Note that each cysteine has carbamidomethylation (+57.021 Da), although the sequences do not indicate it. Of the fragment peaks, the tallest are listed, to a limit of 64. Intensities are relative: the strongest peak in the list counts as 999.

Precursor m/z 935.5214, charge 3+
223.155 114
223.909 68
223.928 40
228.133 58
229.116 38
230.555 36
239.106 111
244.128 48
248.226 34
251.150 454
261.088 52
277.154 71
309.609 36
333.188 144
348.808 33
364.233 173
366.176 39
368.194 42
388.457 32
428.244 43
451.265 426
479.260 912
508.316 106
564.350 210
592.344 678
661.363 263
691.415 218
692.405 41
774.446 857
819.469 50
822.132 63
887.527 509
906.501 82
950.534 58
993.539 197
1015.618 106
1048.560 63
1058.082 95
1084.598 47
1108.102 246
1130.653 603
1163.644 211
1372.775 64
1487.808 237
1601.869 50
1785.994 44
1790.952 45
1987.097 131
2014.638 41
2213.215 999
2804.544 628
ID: LDLHIVQSINALDELDKIINTIGTR (prob. 99%)
Modified residues: none | Formula: C123H210N34O40 | Error: -0.7 ppm | Matched intensity: 85% | Cleavages seen: 14 of 24 | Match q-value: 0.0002 | Organism: Nitrososphaera viennensis | Neutral mass: 2803.542 Da
Fragment assignments:
y3	333.188
y6	661.363
y7	774.446
y8	887.527
y9	1015.618
y9++	508.316
y10	1130.653
y12	1372.775
y13	1487.808
y18++	993.539
y20	2213.215
y21++	1163.644
b2	229.116
b4	479.260
b5	592.344
b6	691.415
b7	819.469
b8	906.501
y19-H2O++	1048.560
a4	451.265
a5	564.350
precursor	2804.544
internal LH-CO	223.155
internal VQ	228.133
internal DK	244.128
internal LH	251.150
internal LHI	364.233
internal DLH	366.176

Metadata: Sample: Nitrososphaera viennensis EN76. Experimental condition: strain: EN76; material: cells; treatment: copper limitation (TETA chelator); time: 13 days; extract: TRIzol protein extract. Enzymatic digestion was performed using trypsin. Which instrument? Q Exactive Plus. Fragment m/z values are singly charged equivalents where a charge could be assigned, and as recorded otherwise.